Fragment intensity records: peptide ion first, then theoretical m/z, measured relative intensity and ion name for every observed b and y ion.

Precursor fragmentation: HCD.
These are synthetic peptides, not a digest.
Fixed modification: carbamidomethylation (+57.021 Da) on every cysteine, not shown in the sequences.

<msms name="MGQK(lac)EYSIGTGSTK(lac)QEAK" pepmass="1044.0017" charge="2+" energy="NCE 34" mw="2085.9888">
<productMz>218.150 317.128 347.193 475.251 517.244 646.286 675.367 776.415 920.468 1021.516 1078.537 1191.622 1278.654 1441.717 1570.760</productMz>
<intensity>12.7 21.6 7.7 18.2 10.9 14.9 13.9 14.6 29.1 20.4 100.0 27.7 48.7 34.3 18.6</intensity>
<annotation>"y2" "b3" "y3" "y4" "b4" "b5" "y5" "y6" "y8" "y9" "y10" "y11" "y12" "y13" "y14"</annotation>
</msms>

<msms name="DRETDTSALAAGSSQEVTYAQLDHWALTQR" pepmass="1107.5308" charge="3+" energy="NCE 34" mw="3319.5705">
<productMz>175.119 303.178 404.225 456.246 495.230 502.226 517.309 530.749 588.346 594.778 617.253 669.849 718.300 751.381 774.426 805.332 810.361 851.439 876.369 911.485 989.453 1026.512 1060.491 1131.528 1139.596 1188.549 1267.654 1275.581 1338.691 1362.613 1490.672 1501.755 1602.802 1619.714 1701.871 1718.783 1830.913</productMz>
<intensity>43.2 11.7 37.7 20.5 26.1 9.8 24.1 28.1 59.7 15.5 50.0 21.5 9.7 15.8 65.5 13.4 22.9 13.9 63.8 97.1 83.0 68.6 100.0 70.5 60.7 45.1 58.6 28.7 66.2 15.1 13.3 41.2 73.8 18.3 15.4 14.2 16.4</intensity>
<annotation>"y1" "y2" "y3" "y7^2+" "b9^2+" "b4" "y4" "b10^2+" "y5" "b12^2+" "b5" "y11^2+" "b6" "y12^2+" "y6" "b7" "b16^2+" "y14^2+" "b8" "y7" "b9" "y8" "b10" "b11" "y9" "b12" "y10" "b13" "y11" "b14" "b15" "y12" "y13" "b16" "y14" "b17" "y15"</annotation>
</msms>

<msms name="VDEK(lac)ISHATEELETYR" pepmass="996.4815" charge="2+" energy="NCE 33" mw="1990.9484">
<productMz>175.119 215.103 338.182 344.145 439.230 544.261 568.273 624.796 656.307 657.345 668.312 681.357 724.854 810.399 824.912 881.436 889.434 939.442 946.947 1040.490 1111.527 1182.564 1248.585 1311.606 1335.618 1448.702 1648.818</productMz>
<intensity>35.7 5.7 7.9 7.0 14.5 37.7 9.4 13.3 2.7 4.4 8.9 10.2 6.4 15.2 8.6 8.6 19.0 13.0 8.7 37.3 67.7 5.1 43.9 6.5 100.0 35.1 4.5</intensity>
<annotation>"y1" "b2" "y2" "b3" "y3" "b4" "y4" "y10^2+" "b11^2+" "b5" "y11^2+" "y5" "y12^2+" "y6" "y13^2+" "b7" "y14^2+" "y7" "y15^2+" "y8" "y9" "b10" "y10" "b11" "y11" "y12" "y13"</annotation>
</msms>

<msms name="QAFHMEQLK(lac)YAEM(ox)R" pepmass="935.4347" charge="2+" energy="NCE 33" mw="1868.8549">
<productMz>175.119 322.154 451.197 522.234 685.297 871.405 885.413 998.498 1126.556 1255.599 1348.635</productMz>
<intensity>33.2 14.9 6.0 12.5 24.0 100.0 14.6 13.5 15.2 33.8 4.4</intensity>
<annotation>"y1" "y2" "y3" "y4" "y5" "y13^2+" "y6" "y7" "y8" "y9" "b10"</annotation>
</msms>

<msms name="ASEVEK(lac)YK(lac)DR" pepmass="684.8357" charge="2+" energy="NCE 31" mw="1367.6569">
<productMz>159.076 175.119 288.119 290.146 387.187 427.224 440.208 490.262 491.746 540.266 541.280 653.325 716.346 853.441 982.484 1081.552 1210.595 1297.627</productMz>
<intensity>21.1 74.5 35.7 18.3 15.6 8.2 2.0 29.3 3.5 2.1 10.5 64.8 2.7 50.7 100.0 36.1 7.2 2.1</intensity>
<annotation>"b2" "y1" "b3" "y2" "b4" "y5^2+" "b7^2+" "y3" "y6^2+" "b8^2+" "y7^2+" "y4" "b6" "y5" "y6" "y7" "y8" "y9"</annotation>
</msms>

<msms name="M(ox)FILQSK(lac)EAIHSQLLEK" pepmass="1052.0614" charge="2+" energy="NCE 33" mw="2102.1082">
<productMz>147.113 276.155 295.111 389.239 408.195 502.324 521.279 649.338 717.414 727.896 848.467 854.473 967.557 1038.594 1167.637 1367.753 1454.785 1582.844 1695.928 1809.012</productMz>
<intensity>6.9 11.4 67.6 8.8 100.0 5.7 6.1 5.3 21.4 5.5 6.5 37.9 15.3 16.5 25.6 20.5 40.6 21.1 28.7 5.7</intensity>
<annotation>"y1" "y2" "b2" "y3" "b3" "y4" "b4" "b5" "y6" "y12^2+" "y14^2+" "y7" "y8" "y9" "y10" "y11" "y12" "y13" "y14" "y15"</annotation>
</msms>

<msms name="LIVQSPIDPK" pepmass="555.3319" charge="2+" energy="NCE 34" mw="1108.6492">
<productMz>147.113 227.175 244.166 326.244 359.193 569.329 656.361 784.420 883.488</productMz>
<intensity>19.7 49.2 100.0 5.1 8.5 18.6 36.4 13.3 36.2</intensity>
<annotation>"y1" "b2" "y2" "b3" "y3" "y5" "y6" "y7" "y8"</annotation>
</msms>

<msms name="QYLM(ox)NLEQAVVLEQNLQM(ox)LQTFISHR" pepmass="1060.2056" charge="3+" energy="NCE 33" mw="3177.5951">
<productMz>175.119 292.129 312.178 399.210 405.213 512.294 760.410 888.469 1001.553 1148.588 1276.647</productMz>
<intensity>95.3 24.1 28.0 100.0 32.2 37.4 33.7 50.5 57.2 24.8 25.1</intensity>
<annotation>"y1" "b2" "y2" "y3" "b3" "y4" "y6" "y7" "y8" "y9" "y10"</annotation>
</msms>

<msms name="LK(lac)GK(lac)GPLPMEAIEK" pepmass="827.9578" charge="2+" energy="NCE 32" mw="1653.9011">
<productMz>147.113 314.207 371.229 409.210 460.277 571.345 589.319 628.366 633.842 771.416 817.412 930.496 1027.549 1084.571 1284.687 1341.708</productMz>
<intensity>100.0 65.9 76.6 23.6 48.5 30.7 15.0 3.8 4.2 22.3 78.4 49.1 35.7 69.8 9.2 70.5</intensity>
<annotation>"y1" "b2" "b3" "y7^2+" "y4" "b4" "y5" "b5" "b11^2+" "y13^2+" "y7" "y8" "y9" "y10" "y11" "y12"</annotation>
</msms>

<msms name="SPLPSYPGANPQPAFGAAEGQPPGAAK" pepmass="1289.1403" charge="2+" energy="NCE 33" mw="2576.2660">
<productMz>147.113 185.092 218.150 298.176 443.261 482.261 540.314 645.324 725.394 854.426 854.437 984.479 1053.532 1368.691 1593.802 1932.956</productMz>
<intensity>5.3 9.3 5.9 6.0 11.7 6.2 100.0 5.5 10.1 8.3 8.3 6.6 5.8 21.4 11.6 6.4</intensity>
<annotation>"y1" "b2" "y2" "b3" "y5" "b5" "y6" "b6" "y8" "y18^2+" "y9" "b10" "y12" "y15" "y17" "y21"</annotation>
</msms>

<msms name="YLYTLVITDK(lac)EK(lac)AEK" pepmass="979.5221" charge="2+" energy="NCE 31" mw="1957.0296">
<productMz>147.113 276.155 277.155 347.193 440.218 496.251 541.266 546.775 547.309 603.317 641.850 654.350 676.351 706.371 709.393 753.418 841.448 866.502 876.467 991.494 1092.542 1205.626 1304.694 1417.778 1518.826 1611.852 1681.889 1682.889</productMz>
<intensity>16.5 9.0 100.0 28.3 17.7 9.1 22.1 0.3 34.8 1.6 0.8 14.7 19.3 0.5 1.9 10.1 4.5 1.6 25.6 27.2 89.8 91.7 77.6 22.5 21.1 0.2 5.3 3.2</intensity>
<annotation>"y1" "y2" "b2" "y3" "b3" "y7^2+" "b4" "y8^2+" "y4" "y9^2+" "b10^2+" "b5" "y5" "b11^2+" "y11^2+" "b6" "y13^2+" "b7" "y6" "y7" "y8" "y9" "y10" "y11" "y12" "b12" "y13" "b13"</annotation>
</msms>

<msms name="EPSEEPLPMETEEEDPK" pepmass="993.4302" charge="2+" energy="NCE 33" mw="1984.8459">
<productMz>147.113 227.103 244.166 314.135 443.177 572.220 602.756 617.278 782.357 847.368 1204.504 1414.641</productMz>
<intensity>22.4 8.7 79.6 8.2 22.0 11.4 11.3 11.3 9.6 18.0 100.0 42.0</intensity>
<annotation>"y1" "b2" "y2" "b3" "b4" "b5" "y10^2+" "y5" "b7" "y7" "y10" "y12"</annotation>
</msms>

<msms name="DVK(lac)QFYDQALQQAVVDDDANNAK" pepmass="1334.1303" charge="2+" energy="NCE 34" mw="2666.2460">
<productMz>147.113 218.150 415.219 446.236 517.273 543.277 632.300 690.346 747.327 862.354 961.422 1060.491 1131.528 1259.586 1500.729</productMz>
<intensity>25.5 43.3 74.5 24.8 32.4 25.8 31.8 40.6 35.0 49.8 100.0 34.2 48.0 33.0 74.2</intensity>
<annotation>"y1" "y2" "b3" "y4" "y5" "b4" "y6" "b5" "y7" "y8" "y9" "y10" "y11" "y12" "y14"</annotation>
</msms>

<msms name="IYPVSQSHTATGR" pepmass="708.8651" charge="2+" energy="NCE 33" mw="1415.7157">
<productMz>277.155 333.188 472.731 505.273 522.265 570.791 642.332 652.323 729.364 857.422 944.454 1043.523 1140.576</productMz>
<intensity>7.4 4.7 32.7 8.4 10.9 100.0 7.1 10.0 17.9 8.2 42.5 9.7 53.4</intensity>
<annotation>"b2" "y3" "y9^2+" "y5" "y10^2+" "y11^2+" "y6" "y12^2+" "y7" "y8" "y9" "y10" "y11"</annotation>
</msms>